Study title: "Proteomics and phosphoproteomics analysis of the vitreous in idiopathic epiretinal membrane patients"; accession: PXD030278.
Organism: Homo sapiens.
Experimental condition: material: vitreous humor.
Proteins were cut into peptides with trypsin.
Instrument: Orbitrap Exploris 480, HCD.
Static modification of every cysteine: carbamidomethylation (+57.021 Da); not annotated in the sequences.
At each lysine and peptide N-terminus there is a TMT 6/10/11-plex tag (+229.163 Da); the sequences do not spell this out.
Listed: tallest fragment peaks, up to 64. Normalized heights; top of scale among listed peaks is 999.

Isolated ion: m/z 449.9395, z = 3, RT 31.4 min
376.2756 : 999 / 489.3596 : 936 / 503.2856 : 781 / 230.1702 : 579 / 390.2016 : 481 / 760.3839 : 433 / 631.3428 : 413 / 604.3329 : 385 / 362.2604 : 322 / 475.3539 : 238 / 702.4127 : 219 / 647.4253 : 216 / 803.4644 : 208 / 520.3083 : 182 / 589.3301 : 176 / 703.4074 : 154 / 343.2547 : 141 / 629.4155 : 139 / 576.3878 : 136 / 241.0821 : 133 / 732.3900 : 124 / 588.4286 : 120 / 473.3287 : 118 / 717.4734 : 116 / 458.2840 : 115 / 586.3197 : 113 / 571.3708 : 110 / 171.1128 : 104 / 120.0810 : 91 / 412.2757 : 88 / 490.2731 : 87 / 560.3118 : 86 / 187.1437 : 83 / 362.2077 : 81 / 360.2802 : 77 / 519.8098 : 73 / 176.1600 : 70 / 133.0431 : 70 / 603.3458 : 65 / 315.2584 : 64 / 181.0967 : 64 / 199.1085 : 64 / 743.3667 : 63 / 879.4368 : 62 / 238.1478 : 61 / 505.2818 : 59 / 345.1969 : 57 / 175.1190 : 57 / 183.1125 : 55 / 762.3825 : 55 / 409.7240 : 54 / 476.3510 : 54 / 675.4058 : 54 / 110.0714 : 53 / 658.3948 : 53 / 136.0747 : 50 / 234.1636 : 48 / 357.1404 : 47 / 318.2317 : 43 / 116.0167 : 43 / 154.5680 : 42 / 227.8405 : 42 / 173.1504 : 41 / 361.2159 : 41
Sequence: CLQEVLK
Match probability: 98%
Modified residues: only the fixed ones
Molecular formula: C54[13C]8H108N12[15N]2O16S
Monoisotopic mass: 1346.7998 Da
Matched intensity: 51%
Bonds covered: 6 of 6
Observed mass: 1346.797 Da
Order not shown by the fragments: none
Peak labels: 376.2756 -> y1, 489.3596 -> y2, 588.4286 -> y3, 717.4734 -> y4, 390.2016 -> b1, 503.2856 -> b2, 631.3428 -> b3, 760.3839 -> b4, 743.3667 -> b4-NH3, 362.2077 -> a1, 603.3458 -> a3, 732.3900 -> a4, 133.0431 -> imm. C(cam), 230.1702 -> cleaved tag